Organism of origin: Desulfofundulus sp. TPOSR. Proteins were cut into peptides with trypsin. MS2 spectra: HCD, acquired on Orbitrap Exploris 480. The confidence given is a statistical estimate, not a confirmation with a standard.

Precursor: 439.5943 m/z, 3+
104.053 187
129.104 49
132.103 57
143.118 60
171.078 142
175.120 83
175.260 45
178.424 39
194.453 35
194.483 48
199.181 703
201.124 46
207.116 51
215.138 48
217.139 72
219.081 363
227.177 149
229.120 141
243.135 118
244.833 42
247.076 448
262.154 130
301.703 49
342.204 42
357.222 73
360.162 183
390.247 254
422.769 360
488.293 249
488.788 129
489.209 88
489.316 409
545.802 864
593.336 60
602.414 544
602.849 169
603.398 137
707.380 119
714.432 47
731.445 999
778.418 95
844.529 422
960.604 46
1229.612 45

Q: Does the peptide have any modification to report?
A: No reportable modification.

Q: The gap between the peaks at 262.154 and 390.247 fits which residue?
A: The observed gap, 128.093, agrees with the residue mass of lysine (K), 128.095.

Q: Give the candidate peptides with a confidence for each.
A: LLDMLELVKSR 99%

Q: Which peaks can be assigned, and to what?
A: 175.12 -> y1 +R | 262.15 -> y2 +S | 390.25 -> y3 +K | 489.32 -> y4 +V | 301.70 -> y5++ +L | 731.45 -> y6 +E | 844.53 -> y7 +L | 422.77 -> y7++ | 488.29 -> y8++ +M | 545.80 -> y9++ +D | 227.18 -> b2 +LL | 342.20 -> b3 +D | 357.22 -> y6-H2O++ | 593.34 -> y10-H2O++ | 199.18 -> a2 | 201.12 -> internal-LD-CO | 215.14 -> internal-LE-CO | 219.08 -> internal-DM-CO | 229.12 -> internal-LD | 243.14 -> internal-LE | 247.08 -> internal-DM | 360.16 -> internal-LDM | 104.05 -> imm(M)

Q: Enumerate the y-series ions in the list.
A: y1, y2, y3, y4, y5, y6, y7, y8 and y9.

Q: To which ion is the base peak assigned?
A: Assignment for m/z 731.445: y6, i.e. the last 6 residues (ELVKSR), charge 1+.

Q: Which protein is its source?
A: Tungsten cofactor oxidoreducase radical SAM maturase (SAMN02745219_02400, A0A1M6IQS3, Desulfofundulus thermosubterraneus), residues 127 to 137.

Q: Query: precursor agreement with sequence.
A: The calculated m/z comes out at 439.5917, for an error of +5.8 ppm.